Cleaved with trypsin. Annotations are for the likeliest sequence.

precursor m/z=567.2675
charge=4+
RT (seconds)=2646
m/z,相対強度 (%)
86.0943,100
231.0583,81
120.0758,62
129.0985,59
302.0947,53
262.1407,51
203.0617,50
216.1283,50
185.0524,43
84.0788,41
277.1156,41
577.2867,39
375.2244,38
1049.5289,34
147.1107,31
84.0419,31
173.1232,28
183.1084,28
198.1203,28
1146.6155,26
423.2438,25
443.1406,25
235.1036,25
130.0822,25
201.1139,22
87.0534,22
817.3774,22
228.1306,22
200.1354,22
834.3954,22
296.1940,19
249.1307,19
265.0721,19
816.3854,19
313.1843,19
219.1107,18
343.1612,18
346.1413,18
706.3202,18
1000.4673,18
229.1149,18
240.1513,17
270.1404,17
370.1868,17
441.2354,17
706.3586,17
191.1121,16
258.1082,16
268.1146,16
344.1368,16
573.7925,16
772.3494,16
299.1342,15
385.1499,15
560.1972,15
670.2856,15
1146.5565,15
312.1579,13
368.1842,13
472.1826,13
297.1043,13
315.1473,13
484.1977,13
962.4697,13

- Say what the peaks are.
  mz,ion
84.0419,imm(E-H2O)
84.0788,imm(K-NH3)
86.0943,imm(L/I)
87.0534,imm(N)
129.0985,y1-H2O
130.0822,y1-NH3
147.1107,y1
203.0617,a2
231.0583,b2
262.1407,y2
302.0947,b3
313.1843,internal-PSK
343.1612,internal-NLD
375.2244,y3
560.1972,b5-H2O
573.7925,y10++
577.2867,y5
706.3202,y6
772.3494,b14-NH3++
816.3854,y7-H2O
817.3774,y7-NH3
834.3954,y7
962.4697,y8
1049.5289,y9
1146.5565,y10

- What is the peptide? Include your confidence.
  DDAFESLNLDPSKQESDLDK 0.99

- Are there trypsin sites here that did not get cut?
  Missed cleavages: 1; C-terminal to K13.

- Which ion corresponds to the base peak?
  At m/z 86.0943 the ion is imm(L/I), which denotes the immonium ion of leucine or isoleucine.